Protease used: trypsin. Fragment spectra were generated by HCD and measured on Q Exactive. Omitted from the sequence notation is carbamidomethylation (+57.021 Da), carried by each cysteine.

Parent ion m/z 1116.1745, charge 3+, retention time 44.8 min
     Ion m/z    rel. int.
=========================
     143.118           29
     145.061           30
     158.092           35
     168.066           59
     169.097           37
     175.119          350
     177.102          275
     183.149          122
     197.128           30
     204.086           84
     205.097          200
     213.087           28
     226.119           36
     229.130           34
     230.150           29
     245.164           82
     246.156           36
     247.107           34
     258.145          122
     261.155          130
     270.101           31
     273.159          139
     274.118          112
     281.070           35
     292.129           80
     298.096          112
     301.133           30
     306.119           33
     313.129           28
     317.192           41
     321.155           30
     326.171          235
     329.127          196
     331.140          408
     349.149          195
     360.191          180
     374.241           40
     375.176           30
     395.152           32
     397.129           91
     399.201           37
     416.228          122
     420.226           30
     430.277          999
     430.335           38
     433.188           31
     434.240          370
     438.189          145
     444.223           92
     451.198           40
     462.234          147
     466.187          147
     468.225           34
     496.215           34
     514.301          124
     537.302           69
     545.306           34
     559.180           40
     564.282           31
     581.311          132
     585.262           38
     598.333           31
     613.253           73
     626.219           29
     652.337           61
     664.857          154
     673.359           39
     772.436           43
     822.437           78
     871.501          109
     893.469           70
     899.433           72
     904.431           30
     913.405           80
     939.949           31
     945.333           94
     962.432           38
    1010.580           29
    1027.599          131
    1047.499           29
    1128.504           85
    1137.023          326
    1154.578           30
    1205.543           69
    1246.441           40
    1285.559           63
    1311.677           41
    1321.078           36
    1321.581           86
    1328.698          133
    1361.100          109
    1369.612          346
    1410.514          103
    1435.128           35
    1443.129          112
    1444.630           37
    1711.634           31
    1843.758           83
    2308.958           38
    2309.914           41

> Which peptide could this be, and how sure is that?
GFSGIFPACHPCHACFGDWDRVVQDLAAR (0.99)

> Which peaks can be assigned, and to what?
int SG (145.061), y1-NH3 (158.092), int PA (169.097), y1 (175.119), a2 (177.102), b2 (205.097), y2-NH3 (229.130), y2 (246.156), int SGI (258.145), int CH-CO (270.101), y5^2+ (273.159), b3-H2O (274.118), b3 (292.129), int CH (298.096), y3 (317.192), a4 (321.155), int PAC (329.127), b4-H2O (331.140), b4 (349.149), int CHP (395.152), y4 (430.277), a5 (434.240), b5-H2O (444.223), b5 (462.234), int PACH (466.187), y9^2+ (514.301), y5 (545.306), int PCHAC (626.219), y11^2+ (664.857), y6 (673.359), y7 (772.436), y8 (871.501), y15^2+ (904.431), y16^2+ (939.949), y9-NH3 (1010.580), y9 (1027.599), y19-NH3^2+ (1128.504), y19^2+ (1137.023), y20^2+ (1205.543), y21^2+ (1285.559), y11-NH3 (1311.677), y22^2+ (1321.078), y22^2+ isotope (1321.581), y11 (1328.698), y23-NH3^2+ (1361.100), y23^2+ (1369.612), y24^2+ (1443.129)

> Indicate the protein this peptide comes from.
Laminin subunit beta-2 (LAMB2, P55268), residues 1179 to 1207.

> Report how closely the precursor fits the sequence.
Theory gives m/z 1116.1746; the error is then -0.1 ppm.